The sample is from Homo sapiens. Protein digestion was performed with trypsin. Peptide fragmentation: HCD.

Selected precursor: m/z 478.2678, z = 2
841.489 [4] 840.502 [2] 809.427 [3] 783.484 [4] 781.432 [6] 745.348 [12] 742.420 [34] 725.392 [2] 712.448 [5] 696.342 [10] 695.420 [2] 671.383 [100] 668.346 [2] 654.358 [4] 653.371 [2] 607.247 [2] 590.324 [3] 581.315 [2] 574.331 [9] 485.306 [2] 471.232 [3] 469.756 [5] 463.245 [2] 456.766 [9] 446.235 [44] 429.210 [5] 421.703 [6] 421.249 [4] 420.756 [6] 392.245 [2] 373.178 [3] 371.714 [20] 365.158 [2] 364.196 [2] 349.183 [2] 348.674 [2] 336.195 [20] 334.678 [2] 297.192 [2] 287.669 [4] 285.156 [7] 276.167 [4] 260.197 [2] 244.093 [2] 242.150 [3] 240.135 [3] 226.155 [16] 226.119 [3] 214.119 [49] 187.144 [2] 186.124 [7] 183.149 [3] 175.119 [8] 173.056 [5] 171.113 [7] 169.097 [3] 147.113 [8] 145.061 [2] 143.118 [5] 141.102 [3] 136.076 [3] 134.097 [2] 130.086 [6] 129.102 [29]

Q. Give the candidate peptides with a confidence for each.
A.
1. (carb)-AVAPKPSSR	99%

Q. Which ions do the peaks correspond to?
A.
y6+	671.383
b2+	214.119
y4+	446.235
y7+	742.420
y6++	336.195
y7++	371.714
internal PK	226.155
y5+	574.331
y1+	175.119
b3+	285.156
a2+	186.124
internal VA	171.113
y4-NH3+	429.210
internal VA-CO	143.118
precursor-NH3++	469.756
y8++	421.249
y5++	287.669
y8+	841.489
y6-NH3+	654.358
b6-NH3+	590.324
internal AP	169.097
internal AP-CO	141.102
internal APK	297.192
y3+	349.183
y6-H2O+	653.371
y7-NH3+	725.392
b4-H2O+	364.196